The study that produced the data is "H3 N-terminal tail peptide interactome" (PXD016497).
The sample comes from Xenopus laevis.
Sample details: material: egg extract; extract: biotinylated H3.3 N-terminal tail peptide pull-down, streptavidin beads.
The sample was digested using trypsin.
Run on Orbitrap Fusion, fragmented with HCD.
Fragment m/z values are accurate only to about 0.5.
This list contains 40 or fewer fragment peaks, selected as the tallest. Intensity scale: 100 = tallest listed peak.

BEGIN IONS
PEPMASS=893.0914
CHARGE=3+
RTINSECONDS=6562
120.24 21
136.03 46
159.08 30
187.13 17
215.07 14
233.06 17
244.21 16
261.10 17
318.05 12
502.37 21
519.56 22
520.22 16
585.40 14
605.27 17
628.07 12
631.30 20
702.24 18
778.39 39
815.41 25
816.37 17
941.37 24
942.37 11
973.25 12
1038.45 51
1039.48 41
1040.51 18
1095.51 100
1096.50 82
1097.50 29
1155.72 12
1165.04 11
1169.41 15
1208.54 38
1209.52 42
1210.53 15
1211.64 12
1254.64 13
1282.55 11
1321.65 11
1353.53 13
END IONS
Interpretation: ITTDEWGENYFLIGPYFENNVR (almost certain, 99%)
Modified residues: none; Formula: C124H173N29O38; Matched intensity: 69%; Bonds covered: 11 of 21; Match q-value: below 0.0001; Order not shown by the fragments: T3-Y10, N19-R22
Peak annotations: 120.24 imm(F), 136.03 imm(Y), 159.08 imm(W), 187.13 a2+, 215.07 b2+, 502.37 y4+, 520.22 y8++, 605.27 b10++ or y10++, 631.30 y5+, 778.39 y6+, 941.37 y7+, 942.37 y7+ isotope, 1038.45 y8+, 1039.48 y8+ isotope, 1095.51 y9+, 1096.50 y9+ isotope, 1208.54 y10+, 1209.52 b10+, 1210.53 b10+ isotope, 1282.55 y21++, 1321.65 y11+